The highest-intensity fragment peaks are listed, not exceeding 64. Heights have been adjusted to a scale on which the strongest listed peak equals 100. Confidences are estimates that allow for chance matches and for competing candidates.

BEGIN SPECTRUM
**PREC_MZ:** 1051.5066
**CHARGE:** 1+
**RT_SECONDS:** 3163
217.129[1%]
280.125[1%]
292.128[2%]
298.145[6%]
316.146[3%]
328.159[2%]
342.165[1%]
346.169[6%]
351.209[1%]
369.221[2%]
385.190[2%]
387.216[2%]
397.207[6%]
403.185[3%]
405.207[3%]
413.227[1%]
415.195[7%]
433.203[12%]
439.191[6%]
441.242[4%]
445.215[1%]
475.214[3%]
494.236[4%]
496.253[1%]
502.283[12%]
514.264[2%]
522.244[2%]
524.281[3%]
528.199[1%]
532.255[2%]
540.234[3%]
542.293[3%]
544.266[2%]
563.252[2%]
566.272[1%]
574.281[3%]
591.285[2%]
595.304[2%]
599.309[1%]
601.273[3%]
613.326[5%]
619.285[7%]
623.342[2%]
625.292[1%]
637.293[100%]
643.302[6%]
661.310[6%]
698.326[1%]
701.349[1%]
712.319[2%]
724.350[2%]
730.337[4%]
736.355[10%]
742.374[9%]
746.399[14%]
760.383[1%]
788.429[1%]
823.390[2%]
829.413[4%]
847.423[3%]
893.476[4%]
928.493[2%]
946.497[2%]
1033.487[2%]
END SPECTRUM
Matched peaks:
292.128  y2
316.146  b3
328.159  internal PTF-H2O
346.169  internal PTF
397.207  b4-H2O
433.203  internal PTFS
439.191  y3
522.244  y4-H2O
540.234  y4
595.304  b6-H2O
613.326  b6
619.285  y5-H2O
637.293  y5
736.355  y6
742.374  b7-H2O
760.383  b7
823.390  y7
829.413  b8-H2O
847.423  b8
1033.487  prec-H2O
Top candidate: EVSVPTFSW
Estimated probability: 0.99
Competing matches: -
Molecular formula: C50H70N10O15
Matched intensity: 59%
Taxon: Homo sapiens
Precursor neutral mass: 1050.499 Da

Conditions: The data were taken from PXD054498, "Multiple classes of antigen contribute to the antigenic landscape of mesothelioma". The analysed material came from Homo sapiens. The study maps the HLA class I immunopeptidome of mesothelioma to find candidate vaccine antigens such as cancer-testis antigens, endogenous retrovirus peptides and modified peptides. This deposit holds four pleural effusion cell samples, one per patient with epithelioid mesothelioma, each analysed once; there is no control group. Recorded for this sample: material: pleural effusion cells; clinical group: epithelioid malignant pleural mesothelioma; extract: HLA class I peptides (W6/32 immunoprecipitation). No protease was added before measurement. These spectra were measured on Bruker Daltonics timsTOF series.